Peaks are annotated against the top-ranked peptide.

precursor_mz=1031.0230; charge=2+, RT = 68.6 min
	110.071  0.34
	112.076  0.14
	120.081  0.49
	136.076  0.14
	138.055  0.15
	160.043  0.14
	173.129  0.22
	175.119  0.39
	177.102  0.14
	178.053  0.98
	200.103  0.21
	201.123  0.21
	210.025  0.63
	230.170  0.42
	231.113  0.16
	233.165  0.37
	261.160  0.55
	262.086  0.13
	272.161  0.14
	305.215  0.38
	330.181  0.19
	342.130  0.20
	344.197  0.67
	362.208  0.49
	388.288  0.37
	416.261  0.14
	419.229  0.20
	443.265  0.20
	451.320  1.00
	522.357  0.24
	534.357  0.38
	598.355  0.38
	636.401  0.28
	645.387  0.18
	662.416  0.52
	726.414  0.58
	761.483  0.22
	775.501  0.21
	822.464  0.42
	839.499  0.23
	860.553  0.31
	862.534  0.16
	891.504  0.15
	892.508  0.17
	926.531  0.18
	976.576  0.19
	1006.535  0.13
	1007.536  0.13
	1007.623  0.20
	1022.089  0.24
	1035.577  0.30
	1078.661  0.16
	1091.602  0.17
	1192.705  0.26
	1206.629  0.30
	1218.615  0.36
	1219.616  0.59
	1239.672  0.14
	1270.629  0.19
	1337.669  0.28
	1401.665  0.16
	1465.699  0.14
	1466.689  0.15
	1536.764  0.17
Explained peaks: {"y1 +K[+304.2071]": 451.320, "y2 +M[+15.9949]": 598.355, "y3 +Q": 726.414, "y4 +I": 839.499, "y5 +S": 926.531, "y8 +DDN": 1270.629, "y9 +M": 1401.665, "b2 +IF": 261.160, "b3 +T": 362.208, "y2-CH4SO": 534.357, "y3-CH4SO": 662.416, "y4-CH4SO": 775.501, "y4-NH3": 822.464, "y5-CH4SO": 862.534, "y6-CH4SO": 976.576, "y7-CH4SO": 1091.602, "y8-CH4SO": 1206.629, "y9-CH4SO": 1337.669, "y11-CH4SO": 1536.764, "b3-H2O": 344.197, "b4-H2O": 443.265, "a2": 233.165, "TVA internal": 272.161, "FTVA internal": 419.229, "F immonium": 120.081, "whole tag": 305.215}
Best match: IFTVAQMDDNSIQM[+15.9949]K[+304.2071] 0.99
PTMs: oxidation on M14 and a TMTpro tag on K15
Calculated monoisotopic mass: 2060.0243 Da
Mass error: +3.5 ppm
Bond coverage: 9 of 14
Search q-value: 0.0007
Precursor neutral mass: 2060.031 Da
Residues the ladder does not order: I1-F2, V4-Q6, D8-N10

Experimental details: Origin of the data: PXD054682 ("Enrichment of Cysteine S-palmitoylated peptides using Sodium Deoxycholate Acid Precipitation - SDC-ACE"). Organisms in this study: Acyrthosiphon pisum and Mus musculus. Experimental condition: material: tissue membrane protein fraction (pooled TMT mix of six tissues); tmt channels: kidney, heart, brain, liver, brown adipose tissue, white adipose tissue (2 replicates each), tissue mixture; extract: SDC-ACE enriched de-palmitoylated peptides; method: TMTpro labelling, high pH RP fractionation, Orbitrap Exploris 480, HCD; fraction: high pH fraction 05. The digestion used trypsin. Precursors were fragmented using HCD.